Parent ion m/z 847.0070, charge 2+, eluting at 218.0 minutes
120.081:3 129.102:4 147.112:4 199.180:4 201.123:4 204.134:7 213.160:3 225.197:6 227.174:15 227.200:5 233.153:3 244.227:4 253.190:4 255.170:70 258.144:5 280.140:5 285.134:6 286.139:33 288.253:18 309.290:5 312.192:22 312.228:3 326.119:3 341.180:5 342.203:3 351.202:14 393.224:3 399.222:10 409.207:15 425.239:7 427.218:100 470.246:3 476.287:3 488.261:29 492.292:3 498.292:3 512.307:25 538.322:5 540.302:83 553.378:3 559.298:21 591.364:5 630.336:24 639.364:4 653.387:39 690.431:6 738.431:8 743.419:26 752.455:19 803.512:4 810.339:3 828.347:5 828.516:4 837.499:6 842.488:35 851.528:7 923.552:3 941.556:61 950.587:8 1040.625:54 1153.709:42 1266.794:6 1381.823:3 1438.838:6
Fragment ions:
- 147.112: y1 +K
- 204.134: y2 +G
- 351.202: y3 +F
- 488.261: y4 +H
- 559.298: y5 +A
- 630.336: y6 +A
- 743.419: y7 +L
- 842.488: y8 +V
- 941.556: y9 +V
- 1040.625: y10 +V
- 1153.709: y11 +L
- 1266.794: y12 +I
- 1381.823: y13 +D
- 1438.838: y14 +G
- 255.170: b2 +(fo)-LL
- 312.192: b3 +G
- 427.218: b4 +D
- 540.302: b5 +I
- 653.387: b6 +L
- 752.455: b7 +V
- 851.528: b8 +V
- 950.587: b9 +V
- 129.102: y1-18
- 512.307: y10-17^2+
- 409.207: b4-18
- 227.174: a2
- 399.222: a4
- 213.160: LV internal
- 280.140: AAH internal
- 285.134: HF internal
- 286.139: LGD internal
- 312.228: LVV internal
- 342.203: DIL internal
- 393.224: LAAH internal
- 120.081: imm(F)
Possible peptides:
1. (fo)-LLGDILVVVLAAHFGK | fairly high, 90%
Mods: formylation on the N-terminus
Theoretical neutral mass: 1691.9974 Da
Precursor mass error: +1.2 ppm
Observed mass: 1691.999 Da
Order not fixed by the main ion series: L1-L2

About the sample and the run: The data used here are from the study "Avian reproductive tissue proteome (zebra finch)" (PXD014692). Sample from Taeniopygia guttata. The sample: run type: fraction series; extract: RIPA buffer protein extract, SDS-PAGE in-gel tryptic digest. The digesting enzyme was trypsin. Note that the data were acquired on Q Exactive with HCD fragmentation.